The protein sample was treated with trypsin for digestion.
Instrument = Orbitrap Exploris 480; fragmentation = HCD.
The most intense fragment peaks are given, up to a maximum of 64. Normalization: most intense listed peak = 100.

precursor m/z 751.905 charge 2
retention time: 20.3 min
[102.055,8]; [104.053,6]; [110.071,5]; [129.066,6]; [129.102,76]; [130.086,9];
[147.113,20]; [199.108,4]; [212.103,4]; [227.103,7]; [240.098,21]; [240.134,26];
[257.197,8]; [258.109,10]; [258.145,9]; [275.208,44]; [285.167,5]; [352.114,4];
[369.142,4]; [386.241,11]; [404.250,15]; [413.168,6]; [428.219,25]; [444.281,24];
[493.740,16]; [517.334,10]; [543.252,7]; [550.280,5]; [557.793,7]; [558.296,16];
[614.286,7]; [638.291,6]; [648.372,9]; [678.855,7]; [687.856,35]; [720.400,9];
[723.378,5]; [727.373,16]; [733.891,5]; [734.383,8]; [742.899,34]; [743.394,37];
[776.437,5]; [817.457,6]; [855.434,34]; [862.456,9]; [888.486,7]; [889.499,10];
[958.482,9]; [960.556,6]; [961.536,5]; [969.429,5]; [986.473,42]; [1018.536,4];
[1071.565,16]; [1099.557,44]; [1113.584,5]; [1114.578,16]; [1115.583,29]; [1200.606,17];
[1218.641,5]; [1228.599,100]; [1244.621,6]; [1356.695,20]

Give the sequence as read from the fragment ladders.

The precursor is at m/z 751.905, its charge is 2+, and its neutral mass is 1501.795 Da.

Here is the y series, read from the C-terminus and starting from water plus a proton (19.018):
y1 147.113: +128.095 = K
y2 275.208: +128.095 = K
y3 404.250: +129.042 = E
y4 517.334: +113.084 = L/I
y5 648.372: +131.038 = M
y6 776.437: +128.065 = Q
y8 960.556: +184.119 = maybe A + L/I; order not shown
y10 1218.641: +258.085 = a gap consistent with E + E
Difference between MH+ and the last y ion: 284.16 = maybe Q + R; order not shown

From the N-terminus, the b series, with one proton (1.007) as its origin:
b 129.066: +128.059 = maybe Q, or A + G; order not shown
b 285.167: +156.101 = R
b 543.252: +258.085 = a gap consistent with E + E
b 614.286: +71.034 = A
b 727.373: +113.087 = L/I
b 855.434: +128.061 = Q
b 986.473: +131.039 = M
b 1099.557: +113.084 = L/I
b 1228.599: +129.042 = E
b 1356.695: +128.096 = K
Subtracting water and the last b ion from MH+: 128.10 = K

So far the sequence reads [gap 128.059]R[gap 258.085]ALQMLEKK, with masses in place of the unread parts. Leu and Ile weigh the same, so both are written L.

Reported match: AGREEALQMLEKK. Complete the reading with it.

- AG: calculated 128.059, observed 128.059
- EE: calculated 258.085, observed 258.085
The peptide's calculated mass is 1501.792 Da.

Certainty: high
Fragment assignments:
1228.599 → b11
129.102 → y1-H2O
275.208 → y2
1099.557 → b10
986.473 → b9
743.394 → precursor-NH3 2+
855.434 → b8
742.899 → precursor-H2O 2+
240.134 → int EK-H2O
428.219 → b8 2+
147.113 → y1
1356.695 → b12
1200.606 → a11
1071.565 → a10
727.373 → b7
493.740 → b9 2+
404.250 → y3
386.241 → y3-H2O
517.334 → y4
130.086 → y1-NH3
958.482 → a9
258.145 → int EK
648.372 → y5
102.055 → imm. E
257.197 → y2-H2O
543.252 → b5
678.855 → b12 2+
614.286 → b6
129.066 → b2
960.556 → y8
104.053 → imm. M
1218.641 → y10
776.437 → y6
550.280 → b10 2+
285.167 → b3